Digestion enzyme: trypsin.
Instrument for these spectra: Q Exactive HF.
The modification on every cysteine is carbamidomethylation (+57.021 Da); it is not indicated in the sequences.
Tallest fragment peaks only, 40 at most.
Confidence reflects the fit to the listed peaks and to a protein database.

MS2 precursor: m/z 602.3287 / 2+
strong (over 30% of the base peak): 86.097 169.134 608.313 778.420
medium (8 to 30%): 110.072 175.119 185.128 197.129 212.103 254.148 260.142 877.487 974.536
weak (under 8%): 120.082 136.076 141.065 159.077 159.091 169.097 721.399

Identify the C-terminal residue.
Arginine, R.

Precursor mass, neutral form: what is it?
1202.643 Da, found by subtracting 1.00728 from the m/z and multiplying the difference by 2.

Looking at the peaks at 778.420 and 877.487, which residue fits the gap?
With a residue mass of 99.068, valine (V) matches the gap of 99.067.

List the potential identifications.
ASAPVGIGGFATR
ID confidence: 99%

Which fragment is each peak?
Imm-L/I (86.097); Imm-F (120.082); b(2)-18 (141.065); b(2) (159.077); int(AP) (169.097); int(PV-28) (169.134); y(1) (175.119); int(PV) (197.129); b(3)-18 (212.103); int(PVG) (254.148); y(6) (608.313); y(7) (721.399); y(8) (778.420); y(9) (877.487); y(10) (974.536)

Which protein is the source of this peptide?
Glycogen debranching protein GlgX (glgX, A0ACD4B1J9, Microbacterium maritypicum), residues 411 to 423.